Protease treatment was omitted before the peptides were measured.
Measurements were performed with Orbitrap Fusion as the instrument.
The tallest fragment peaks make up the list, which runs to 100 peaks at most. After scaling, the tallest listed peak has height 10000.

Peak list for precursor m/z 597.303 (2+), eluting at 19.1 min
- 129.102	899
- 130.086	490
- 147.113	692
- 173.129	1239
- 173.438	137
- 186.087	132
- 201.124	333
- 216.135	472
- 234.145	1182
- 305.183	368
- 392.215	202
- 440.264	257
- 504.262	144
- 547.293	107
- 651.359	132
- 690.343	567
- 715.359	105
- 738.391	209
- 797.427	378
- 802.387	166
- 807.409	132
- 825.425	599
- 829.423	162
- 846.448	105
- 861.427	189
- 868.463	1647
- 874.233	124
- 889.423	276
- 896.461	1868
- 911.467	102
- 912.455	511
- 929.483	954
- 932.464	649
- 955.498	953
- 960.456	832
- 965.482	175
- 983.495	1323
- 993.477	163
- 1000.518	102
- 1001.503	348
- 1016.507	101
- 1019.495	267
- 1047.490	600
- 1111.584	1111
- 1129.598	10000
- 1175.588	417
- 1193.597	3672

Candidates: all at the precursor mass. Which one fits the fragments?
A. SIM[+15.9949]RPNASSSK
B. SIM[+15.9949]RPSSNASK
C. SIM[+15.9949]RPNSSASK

Selected: C, SIM[+15.9949]RPNSSASK. For the b and y ions, the match counts are 10 for A, 11 for B and 14 for C.

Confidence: high
Interpreted peaks:
prec	1193.597
b9-CH4SO	896.461
b10-CH4SO	983.495
a2	173.129
y2	234.145
y9-CH4SO	929.483
y1-H2O	129.102
b9	960.456
y1	147.113
a9	932.464
b10	1047.490
b8-CH4SO	825.425
y7	690.343
y1-NH3	130.086
y2-H2O	216.135
y3	305.183
b2	201.124
b8	889.423
a10	1019.495
b4-CH4SO	440.264
b7-CH4SO	738.391
y4	392.215
a8	861.427
b7	802.387
y9	993.477
y8-NH3	829.423
b4	504.262
b6-CH4SO	651.359
b6	715.359
y8	846.448